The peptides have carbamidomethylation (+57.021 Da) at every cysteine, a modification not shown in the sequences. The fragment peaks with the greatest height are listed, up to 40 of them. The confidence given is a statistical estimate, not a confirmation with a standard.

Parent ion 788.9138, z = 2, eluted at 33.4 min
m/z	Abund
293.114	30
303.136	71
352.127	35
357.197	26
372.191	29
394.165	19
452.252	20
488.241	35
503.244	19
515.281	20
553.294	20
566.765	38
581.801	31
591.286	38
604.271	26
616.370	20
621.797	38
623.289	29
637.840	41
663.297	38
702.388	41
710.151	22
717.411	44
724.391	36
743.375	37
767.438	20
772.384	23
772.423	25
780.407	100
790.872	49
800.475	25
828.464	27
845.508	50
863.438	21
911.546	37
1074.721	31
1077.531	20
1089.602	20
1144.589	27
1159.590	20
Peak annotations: -
Suggested sequence: no confident match

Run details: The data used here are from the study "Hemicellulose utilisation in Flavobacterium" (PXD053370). Material from Flavobacterium sp. F52 was analysed. Sample conditions: strain: DSM2064 (UW101); material: whole cells; medium: minimal A medium with xyloglucan. The digest was prepared with trypsin. Measured on Orbitrap Fusion.